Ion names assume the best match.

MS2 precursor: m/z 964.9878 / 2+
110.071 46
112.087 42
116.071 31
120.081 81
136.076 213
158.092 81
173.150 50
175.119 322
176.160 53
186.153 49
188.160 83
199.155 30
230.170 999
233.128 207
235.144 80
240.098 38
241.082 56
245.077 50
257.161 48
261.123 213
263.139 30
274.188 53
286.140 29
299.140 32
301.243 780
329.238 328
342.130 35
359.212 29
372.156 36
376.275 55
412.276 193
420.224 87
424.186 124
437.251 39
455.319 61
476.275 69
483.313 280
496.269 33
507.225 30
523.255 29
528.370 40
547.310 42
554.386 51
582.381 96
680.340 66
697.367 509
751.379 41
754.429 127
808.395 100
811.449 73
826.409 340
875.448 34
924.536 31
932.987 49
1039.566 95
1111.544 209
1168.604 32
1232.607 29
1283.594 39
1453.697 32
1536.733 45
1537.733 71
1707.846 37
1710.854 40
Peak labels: y1 +R (175.12), y2 +V (274.19), y3 +Y (437.25), y5 +PY (697.37), y6 +E (826.41), y9 +GID (1111.54), y11 +GD (1283.59), y13 +AV (1453.70), b1 +[TMT6plex]-V (329.24), b2 +M[Oxidation] (476.28), b3 +A (547.31), b7 (875.45), b10 +IDE (1232.61), y1-17 (158.09), y2-17 (257.16), y3-17 (420.22), y5-17 (680.34), y6-18 (808.40), y14-64 (1536.73), b2-64 (412.28), b3-64 (483.31), b4-64 (582.38), b6-64 (754.43), b7-64 (811.45), b8-64 (924.54), b9-64 (1039.57), b10-64 (1168.60), a1 (301.24), parent-64(2+) (932.99), int. PY-28 (233.13), int. YV-28 (235.14), int. DE (245.08), int. PY (261.12), int. YV (263.14), int. DGI (286.14), int. DEP (342.13), int. PYY (424.19), int. PYYV (523.26), immonium R-17 (112.09), immonium Y (136.08), whole tag (230.17), y14-64 isotope (1537.73)
Rank 1: [TMT6plex]-VM[Oxidation]AVGDGIDEPYYVR, 99%
Cleavages seen: 11 of 14
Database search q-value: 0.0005
Protein match: Uncharacterized protein (KIW84_051073, A0A9D5ADD6)
Taxon: Pisum sativum

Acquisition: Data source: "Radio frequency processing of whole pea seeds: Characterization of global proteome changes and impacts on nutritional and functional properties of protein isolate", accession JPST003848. Species: Lathyrus oleraceus subsp. oleraceus. Conditions of this sample: material: seed protein isolate. Digestion enzyme: trypsin. The measurements used Q Exactive as the mass spectrometer and HCD for fragmentation.